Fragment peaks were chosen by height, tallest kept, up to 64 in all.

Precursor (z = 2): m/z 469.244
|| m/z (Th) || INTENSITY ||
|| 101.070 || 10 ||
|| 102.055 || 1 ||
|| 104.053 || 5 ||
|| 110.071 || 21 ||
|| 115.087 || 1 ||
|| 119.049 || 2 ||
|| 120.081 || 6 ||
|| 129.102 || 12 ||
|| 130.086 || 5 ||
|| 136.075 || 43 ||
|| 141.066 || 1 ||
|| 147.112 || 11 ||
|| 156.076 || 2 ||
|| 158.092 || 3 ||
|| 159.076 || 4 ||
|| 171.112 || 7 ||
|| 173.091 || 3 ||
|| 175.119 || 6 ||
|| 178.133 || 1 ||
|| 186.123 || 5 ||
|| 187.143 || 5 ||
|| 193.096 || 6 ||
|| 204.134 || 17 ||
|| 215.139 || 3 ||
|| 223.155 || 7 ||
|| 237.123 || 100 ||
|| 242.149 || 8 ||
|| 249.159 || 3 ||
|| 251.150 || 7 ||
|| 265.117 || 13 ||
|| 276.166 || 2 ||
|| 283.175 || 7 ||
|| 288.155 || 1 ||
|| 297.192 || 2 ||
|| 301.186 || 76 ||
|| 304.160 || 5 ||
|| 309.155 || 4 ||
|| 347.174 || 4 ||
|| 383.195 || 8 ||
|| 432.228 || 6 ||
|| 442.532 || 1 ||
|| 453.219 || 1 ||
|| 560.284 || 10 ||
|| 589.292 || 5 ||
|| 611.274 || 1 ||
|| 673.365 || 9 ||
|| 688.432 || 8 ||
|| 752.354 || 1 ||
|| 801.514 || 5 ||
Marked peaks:
ion	m/z
imm M	104.053
y1-H2O	129.102
y1-NH3	130.086
imm Y	136.075
y1	147.112
int IG	171.112
y2-H2O	186.123
y2	204.134
a2	237.123
int IGA	242.149
b2	265.117
y3-H2O	283.175
y3	301.186
y4	432.228
y6	560.284
y7	673.365
First choice: TYIGAMPGK, 99%
PTMs: none; Calculated mass: 936.4739 Da; Explained intensity: 70%; Bonds covered: 6 of 8; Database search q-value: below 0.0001

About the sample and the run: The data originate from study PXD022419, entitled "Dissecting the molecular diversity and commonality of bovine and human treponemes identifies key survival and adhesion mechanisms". The sample: material: cell pellet. Digestion was done with trypsin. Data acquired on Q Exactive.